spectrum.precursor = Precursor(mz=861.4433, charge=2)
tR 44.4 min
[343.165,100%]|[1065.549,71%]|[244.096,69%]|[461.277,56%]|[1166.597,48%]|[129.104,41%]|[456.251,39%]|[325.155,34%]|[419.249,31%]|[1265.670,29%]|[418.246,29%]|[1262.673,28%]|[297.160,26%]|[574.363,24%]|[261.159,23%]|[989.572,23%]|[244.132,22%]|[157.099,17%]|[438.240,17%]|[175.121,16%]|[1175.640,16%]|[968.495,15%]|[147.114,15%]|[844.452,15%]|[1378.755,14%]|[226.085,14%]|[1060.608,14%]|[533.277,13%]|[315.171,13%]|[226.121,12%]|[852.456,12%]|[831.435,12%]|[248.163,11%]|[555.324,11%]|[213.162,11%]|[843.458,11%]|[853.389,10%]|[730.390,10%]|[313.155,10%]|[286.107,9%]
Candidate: GVSSESDASNTIISLNK
P(correct): 0.99
Theoretical neutral mass: 1720.8479 Da | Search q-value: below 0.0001 | Precursor neutral mass: 1720.872 Da | Residues whose order the peaks leave open: G1-V2, S4-E5, S9-I12, S14-L15
Matched peaks:
a2	129.104
y1	147.114
b2	157.099
b3-H2O	226.121
b3	244.132
y2	261.159
int SLN-H2O	297.160
b4-H2O	313.155
int SLN	315.171
y4	461.277
y5	574.363
y9	989.572
y10	1060.608
y11	1175.640
y12	1262.673
Probably co-isolated: ENVLVTPHTAFYTTK, charge 2, m/z 860.96; its peaks: b2 244.096, y2 248.163, b3 343.165, b4 456.251, b5 555.324, y6 730.390, y7 831.435, y8 968.495, y9 1065.549, y10 1166.597, y11 1265.670, y12 1378.755

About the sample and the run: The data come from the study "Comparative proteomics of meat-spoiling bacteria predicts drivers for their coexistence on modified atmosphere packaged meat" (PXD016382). Conditions of this sample: material: bacterial cells; medium: meat simulation medium; time: exponential growth phase. Digested with trypsin. The peptide ions were fragmented by HCD; the mass spectrometer was Q Exactive HF-X.